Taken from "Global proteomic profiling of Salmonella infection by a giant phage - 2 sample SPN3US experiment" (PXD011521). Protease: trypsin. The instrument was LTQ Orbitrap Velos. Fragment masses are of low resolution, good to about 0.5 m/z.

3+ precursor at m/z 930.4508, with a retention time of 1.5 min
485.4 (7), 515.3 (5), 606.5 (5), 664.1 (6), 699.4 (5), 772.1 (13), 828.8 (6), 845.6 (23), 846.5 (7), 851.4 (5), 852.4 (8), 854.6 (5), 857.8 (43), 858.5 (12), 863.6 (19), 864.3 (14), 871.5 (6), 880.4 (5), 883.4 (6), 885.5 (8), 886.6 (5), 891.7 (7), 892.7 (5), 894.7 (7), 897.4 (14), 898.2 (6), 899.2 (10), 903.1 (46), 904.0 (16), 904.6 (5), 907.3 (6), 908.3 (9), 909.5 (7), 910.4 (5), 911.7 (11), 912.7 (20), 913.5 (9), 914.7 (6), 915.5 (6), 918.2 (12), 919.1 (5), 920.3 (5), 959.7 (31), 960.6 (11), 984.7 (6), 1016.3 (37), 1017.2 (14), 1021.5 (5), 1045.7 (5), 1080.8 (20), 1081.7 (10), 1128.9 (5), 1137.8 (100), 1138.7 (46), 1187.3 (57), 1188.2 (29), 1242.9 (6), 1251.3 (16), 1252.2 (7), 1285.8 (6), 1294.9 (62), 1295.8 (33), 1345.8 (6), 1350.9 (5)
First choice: VTSQVNELLDFSEDRENLVDFYR at M+1
Estimated probability: 50%
Alternative assignments: VTSQVNELLDFSEDREDLVDFYR - 40%
Different peptides fit this precursor.
Observed mass: 2788.331 Da (M+1 peak)
Annotation (best match): 485.4 (y3), 515.3 (b5), 699.4 (y5), 772.1 (y12++), 845.6 (y13++), 858.5 (b15-H2O++), 863.6 (y21+++), 871.5 (b8), 897.4 (y22+++), 903.1 (y14++), 908.3 (y7-H2O), 959.7 (y15++), 984.7 (b9), 1016.3 (y16++), 1045.7 (b18++), 1080.8 (y17++), 1137.8 (y18++), 1187.3 (y19++), 1251.3 (y20++), 1294.9 (y21++)